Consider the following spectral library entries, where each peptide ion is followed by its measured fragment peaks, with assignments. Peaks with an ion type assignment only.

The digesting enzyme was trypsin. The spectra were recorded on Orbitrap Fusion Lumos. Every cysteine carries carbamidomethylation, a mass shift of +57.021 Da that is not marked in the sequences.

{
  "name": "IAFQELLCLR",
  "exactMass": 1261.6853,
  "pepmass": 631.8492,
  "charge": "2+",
  "peakList": {"120.081": [100, "immonium F"],"157.133": [21, "a2"],"175.118": [17, "y1"],"185.128": [33, "b2"],"276.134": [29, "FQ internal"],"288.204": [7, "y2"],"405.178": [11, "FQE internal"],"448.230": [34, "y3"],"457.242": [19, "y7-H2O++"],"561.318": [38, "y4"],"674.400": [57, "y5"],"785.427": [6, "y6-H2O"],"803.442": [97, "y6"],"914.482": [26, "y7-NH3"],"931.501": [70, "y7"],"1078.564": [39, "y8"],"1149.612": [33, "y9"]}
}
ID confidence: almost certain, 99%